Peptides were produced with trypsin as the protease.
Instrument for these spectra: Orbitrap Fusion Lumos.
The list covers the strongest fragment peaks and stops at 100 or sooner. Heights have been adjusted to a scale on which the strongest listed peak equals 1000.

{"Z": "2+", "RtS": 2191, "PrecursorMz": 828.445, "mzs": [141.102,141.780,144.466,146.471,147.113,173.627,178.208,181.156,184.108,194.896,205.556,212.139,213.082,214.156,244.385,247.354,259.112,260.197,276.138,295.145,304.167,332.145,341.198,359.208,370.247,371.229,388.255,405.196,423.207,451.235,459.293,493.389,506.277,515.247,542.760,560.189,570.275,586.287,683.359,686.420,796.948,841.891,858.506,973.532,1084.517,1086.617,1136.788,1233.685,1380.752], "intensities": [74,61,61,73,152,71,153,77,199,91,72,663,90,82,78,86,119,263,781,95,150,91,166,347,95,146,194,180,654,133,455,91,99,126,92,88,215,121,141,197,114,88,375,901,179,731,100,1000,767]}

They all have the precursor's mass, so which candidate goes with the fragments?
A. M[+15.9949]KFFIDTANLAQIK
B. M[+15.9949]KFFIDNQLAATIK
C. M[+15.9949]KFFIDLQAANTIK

Answer: A, M[+15.9949]KFFIDTANLAQIK. Counting the matched b and y ions gives 16 for A, 11 for B and 11 for C.

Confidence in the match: 99%
Fragment annotation:
  147.113 y1
  212.139 b2-CH4SO
  259.112 b2-NH3
  260.197 y2
  276.138 b2
  295.145 internal FF
  359.208 b3-CH4SO
  370.247 y3-H2O
  371.229 y3-NH3
  388.255 y3
  405.196 b3-H2O
  423.207 b3
  459.293 y4
  506.277 b4-CH4SO
  542.760 b9 2+
  570.275 b4
  683.359 b5
  686.420 y6
  858.506 y8
  973.532 y9
  1084.517 b9
  1086.617 y10
  1233.685 y11
  1380.752 y12